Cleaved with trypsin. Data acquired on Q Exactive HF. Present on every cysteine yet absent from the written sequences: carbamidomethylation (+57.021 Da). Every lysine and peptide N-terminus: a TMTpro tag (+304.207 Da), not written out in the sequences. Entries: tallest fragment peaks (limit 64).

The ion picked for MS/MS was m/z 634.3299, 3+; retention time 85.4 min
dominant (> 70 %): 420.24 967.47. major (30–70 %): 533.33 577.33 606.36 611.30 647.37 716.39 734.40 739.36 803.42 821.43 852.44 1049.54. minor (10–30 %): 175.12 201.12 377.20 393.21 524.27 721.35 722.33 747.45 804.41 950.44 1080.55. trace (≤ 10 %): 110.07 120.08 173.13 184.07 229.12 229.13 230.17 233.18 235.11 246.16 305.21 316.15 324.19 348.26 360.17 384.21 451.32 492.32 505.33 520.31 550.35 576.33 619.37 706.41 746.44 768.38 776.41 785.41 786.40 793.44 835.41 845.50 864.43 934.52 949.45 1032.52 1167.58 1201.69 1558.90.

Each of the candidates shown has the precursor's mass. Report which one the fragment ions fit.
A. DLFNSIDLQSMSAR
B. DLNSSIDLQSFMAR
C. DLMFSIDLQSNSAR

Answer: B

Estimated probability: 0.99
Fragment matches:
120.08: immonium F
173.13: internal SI-CO
175.12: y1
201.12: internal SI
229.12: internal ID
229.13: y2-NH3
235.11: internal SF
246.16: y2
305.21: whole tag
316.15: internal SID
360.17: y3-NH3
377.20: y3
420.24: b1
505.33: a2
524.27: y4
533.33: b2
611.30: y5
619.37: a3
647.37: b3
706.41: a4
716.39: b4-H2O
721.35: y6-H2O
722.33: y6-NH3
734.40: b4
739.36: y6
793.44: a5
803.42: b5-H2O
804.41: b5-NH3
821.43: b5
835.41: y7-NH3
852.44: y7
934.52: b6
949.45: y8-H2O
950.44: y8-NH3
967.47: y8
1032.52: b7-NH3
1049.54: b7
1080.55: y9
1167.58: y10